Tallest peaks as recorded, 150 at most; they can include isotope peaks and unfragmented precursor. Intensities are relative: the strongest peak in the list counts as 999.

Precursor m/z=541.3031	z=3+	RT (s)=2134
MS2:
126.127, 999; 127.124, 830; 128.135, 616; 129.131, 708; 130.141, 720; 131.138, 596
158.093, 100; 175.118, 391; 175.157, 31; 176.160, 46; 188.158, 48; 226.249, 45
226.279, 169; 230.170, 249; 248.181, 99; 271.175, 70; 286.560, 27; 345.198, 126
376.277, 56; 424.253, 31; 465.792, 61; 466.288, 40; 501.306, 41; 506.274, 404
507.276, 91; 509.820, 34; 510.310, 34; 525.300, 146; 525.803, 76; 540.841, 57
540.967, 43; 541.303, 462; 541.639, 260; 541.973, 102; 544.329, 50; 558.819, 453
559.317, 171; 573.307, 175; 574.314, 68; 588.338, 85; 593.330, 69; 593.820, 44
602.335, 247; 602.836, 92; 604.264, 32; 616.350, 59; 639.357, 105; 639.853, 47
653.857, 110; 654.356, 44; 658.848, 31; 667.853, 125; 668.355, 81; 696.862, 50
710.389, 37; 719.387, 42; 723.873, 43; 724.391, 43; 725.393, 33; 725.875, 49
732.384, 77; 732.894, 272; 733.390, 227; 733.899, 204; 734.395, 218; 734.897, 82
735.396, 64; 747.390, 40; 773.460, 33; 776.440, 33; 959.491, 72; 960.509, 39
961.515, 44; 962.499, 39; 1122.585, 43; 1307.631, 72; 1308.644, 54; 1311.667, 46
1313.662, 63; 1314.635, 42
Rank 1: (+229.16)-DLDK(+229.16)ADSMIR
Match confidence: confident
Other contenders: none found
Modified residues: a TMT 6/10/11-plex tag on the N-terminus and a TMT 6/10/11-plex tag on K4
Formula: C63[13C]8H122N16[15N]2O22S
Theoretical neutral mass: 1620.8911 Da
Precursor mass error: -2.2 ppm
Explained intensity: 74%
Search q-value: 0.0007
Source protein: Plectin (PLEC, Q15149)
Position in protein: 578-587
Order not fixed by the main ion series: L2-D3
Ions assigned: 126.127 reporter; 127.124 reporter; 128.135 reporter; 129.131 reporter; 130.141 reporter; 131.138 reporter; 158.093 y1-NH3; 175.118 y1; 230.170 whole tag; 271.175 y2-NH3; 345.198 b1; 465.792 b4 2+; 501.306 b5 2+; 506.274 y4; 507.276 y4 isotope; 525.300 y7 2+; 525.803 y7 2+ isotope; 541.303 p 3+; 541.639 p 3+ isotope; 541.973 p 3+ 2nd isotope; 544.329 int DK(+229.16)A; 558.819 b6 2+; 559.317 b6 2+ isotope; 573.307 b3; 574.314 b3 isotope; 593.330 b7-H2O 2+; 593.820 b7-NH3 2+; 602.335 b7 2+; 602.836 b7 2+ isotope; 639.357 y9 2+; 639.853 y9 2+ isotope; 658.848 b8-H2O 2+; 667.853 b8 2+; 668.355 b8 2+ isotope; 724.391 b9 2+

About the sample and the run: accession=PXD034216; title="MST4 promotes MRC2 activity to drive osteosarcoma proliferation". This one is from Homo sapiens. Conditions of this sample: strain: SaOS-2; material: osteosarcoma cells; tmt mix: MST4 overexpression and empty vector control, three replicates each. enzyme=trypsin. Precursors were fragmented using HCD; instrument: Orbitrap Fusion.